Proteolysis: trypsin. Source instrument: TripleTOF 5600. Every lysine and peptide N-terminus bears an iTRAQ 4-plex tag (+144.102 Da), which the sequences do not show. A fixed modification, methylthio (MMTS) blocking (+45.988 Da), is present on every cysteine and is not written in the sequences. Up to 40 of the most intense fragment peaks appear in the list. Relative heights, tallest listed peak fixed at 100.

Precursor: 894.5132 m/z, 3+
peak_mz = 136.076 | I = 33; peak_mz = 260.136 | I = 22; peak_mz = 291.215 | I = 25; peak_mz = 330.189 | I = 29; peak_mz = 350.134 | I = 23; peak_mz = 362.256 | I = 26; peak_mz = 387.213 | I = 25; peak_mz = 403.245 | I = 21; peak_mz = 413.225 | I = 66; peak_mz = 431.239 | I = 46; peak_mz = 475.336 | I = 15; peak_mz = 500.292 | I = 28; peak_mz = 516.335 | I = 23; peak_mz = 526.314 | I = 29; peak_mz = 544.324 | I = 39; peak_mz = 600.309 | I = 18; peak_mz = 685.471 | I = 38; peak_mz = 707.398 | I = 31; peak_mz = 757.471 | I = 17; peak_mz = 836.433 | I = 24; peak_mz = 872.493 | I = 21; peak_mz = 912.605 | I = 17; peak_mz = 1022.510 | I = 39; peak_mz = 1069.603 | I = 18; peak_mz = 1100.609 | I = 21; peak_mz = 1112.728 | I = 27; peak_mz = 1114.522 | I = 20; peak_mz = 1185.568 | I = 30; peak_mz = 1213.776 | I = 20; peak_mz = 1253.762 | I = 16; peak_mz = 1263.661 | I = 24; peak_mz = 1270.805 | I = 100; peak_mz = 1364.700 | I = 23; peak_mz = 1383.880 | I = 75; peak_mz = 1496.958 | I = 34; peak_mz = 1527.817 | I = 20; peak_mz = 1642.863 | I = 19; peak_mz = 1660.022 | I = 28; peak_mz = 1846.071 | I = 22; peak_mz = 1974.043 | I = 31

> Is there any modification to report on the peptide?
No modification to report.

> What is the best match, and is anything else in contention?
ANTLYEGEYLLGTSIARPLIAK (prob. 99%)

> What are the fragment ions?
| m/z | ion |
|---|---|
| 1270.805 | y11 |
| 1383.880 | y12 |
| 413.225 | b3-18 |
| 431.239 | b3 |
| 544.324 | b4 |
| 1022.510 | b8 |
| 685.471 | y5 |
| 1496.958 | y13 |
| 136.076 | imm Y |
| 707.398 | b5 |
| 1185.568 | b9 |
| 526.314 | b4-18 |
| 330.189 | b2 |
| 1660.022 | y14 |
| 1112.728 | y9 |
| 362.256 | y2 |
| 291.215 | y1 |
| 836.433 | b6 |
| 350.134 | internal YEG |
| 1846.071 | y16 |
| 403.245 | a3 |
| 1213.776 | y10 |
| 1069.603 | y18(2+) |
| 912.605 | y7 |
| 1253.762 | y11-17 |
| 475.336 | y3 |

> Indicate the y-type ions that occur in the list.
y1, y2, y3, y5, y7, y9, y10, y11, y12, y13, y14, y16 and y18.

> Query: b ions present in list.
b2, b3, b4, b5, b6, b8 and b9.

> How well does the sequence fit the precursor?
The calculated m/z is 894.5087, so the error is +5.0 ppm.